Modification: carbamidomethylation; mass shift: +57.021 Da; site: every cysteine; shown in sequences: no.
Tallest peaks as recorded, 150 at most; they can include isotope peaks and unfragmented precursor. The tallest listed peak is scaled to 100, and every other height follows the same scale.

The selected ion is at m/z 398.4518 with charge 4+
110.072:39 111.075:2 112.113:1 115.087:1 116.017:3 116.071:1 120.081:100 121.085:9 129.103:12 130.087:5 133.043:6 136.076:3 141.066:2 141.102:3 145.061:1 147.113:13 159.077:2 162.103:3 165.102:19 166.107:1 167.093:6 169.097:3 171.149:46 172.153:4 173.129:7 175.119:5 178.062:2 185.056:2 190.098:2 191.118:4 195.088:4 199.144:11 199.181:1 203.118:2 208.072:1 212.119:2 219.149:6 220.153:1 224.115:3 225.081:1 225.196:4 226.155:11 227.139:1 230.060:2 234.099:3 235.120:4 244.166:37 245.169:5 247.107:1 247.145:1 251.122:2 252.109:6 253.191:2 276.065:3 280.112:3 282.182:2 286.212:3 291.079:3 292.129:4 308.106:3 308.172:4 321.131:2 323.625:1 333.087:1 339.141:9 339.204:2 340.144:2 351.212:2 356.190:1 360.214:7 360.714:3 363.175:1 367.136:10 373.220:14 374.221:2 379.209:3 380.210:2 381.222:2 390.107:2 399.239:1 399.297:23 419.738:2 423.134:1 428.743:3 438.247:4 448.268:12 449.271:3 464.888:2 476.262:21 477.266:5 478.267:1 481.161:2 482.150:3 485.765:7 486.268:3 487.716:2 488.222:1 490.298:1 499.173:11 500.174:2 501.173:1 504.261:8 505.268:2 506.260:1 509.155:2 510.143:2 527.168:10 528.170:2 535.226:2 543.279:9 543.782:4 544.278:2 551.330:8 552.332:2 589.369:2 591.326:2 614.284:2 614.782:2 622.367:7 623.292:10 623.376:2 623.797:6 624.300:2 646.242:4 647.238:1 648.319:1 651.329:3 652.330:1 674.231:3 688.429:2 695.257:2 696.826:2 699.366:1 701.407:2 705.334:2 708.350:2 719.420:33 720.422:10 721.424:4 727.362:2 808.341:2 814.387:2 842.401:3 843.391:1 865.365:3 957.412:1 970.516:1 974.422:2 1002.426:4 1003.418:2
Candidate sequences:
- VVFCDGGHPALGHPK (prob. 99%)
Modified residues: only the fixed ones | Elemental formula: C71H107N21O19S | Monoisotopic mass: 1589.7773 Da | Neutral mass: 1589.778 Da | Residues the ladder does not order: none
Marked peaks:
Imm-H	110.072
Imm-H isotope	111.075
Imm-F	120.081
Imm-F isotope	121.085
y1-H2O	129.103
y1-NH3	130.087
Imm-C(cam)	133.043
int PA-CO	141.102
y1	147.113
int GH-CO	167.093
int PA	169.097
a2	171.149
a2 isotope	172.153
y3²⁺	191.118
int GH	195.088
b2	199.144
int VF-CO	219.149
int VF-CO isotope	220.153
y2-H2O	226.155
y2-NH3	227.139
int HP	235.120
y2	244.166
y2 isotope	245.169
int VF	247.145
int GGH	252.109
int CD	276.065
int FC-CO	280.112
int PAL	282.182
int FC	308.106
int LGH	308.172
int CDG	333.087
int PALG	339.204
y7²⁺	360.214
y7²⁺ isotope	360.714
int GHPA	363.175
int DGGH	367.136
int ALGH	379.209
y3	381.222
int CDGG	390.107
int FCD	423.134
y8²⁺	428.743
y4	438.247
y13³⁺	464.888
int PALGH	476.262
int PALGH isotope	477.266
int PALGH 2nd isotope	478.267
y10²⁺	485.765
y10²⁺ isotope	486.268
y11²⁺	543.279
y11²⁺ isotope	543.782
y5	551.330
y5 isotope	552.332
y12-H2O²⁺	614.284
y12-H2O²⁺ isotope	614.782
y6	622.367
y12²⁺	623.292
y6 isotope	623.376
y12²⁺ isotope	623.797
y12²⁺ 2nd isotope	624.300
y13²⁺	696.826
y7	719.420
y7 isotope	720.422
y7 2nd isotope	721.424
y10	970.516

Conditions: Apparently 1 µg total protein injected on a Q Exactive with a 12 cm column at room temperature; acetic acid may have been used in extraction. Digestion enzyme: trypsin. Fragment ions were generated by HCD.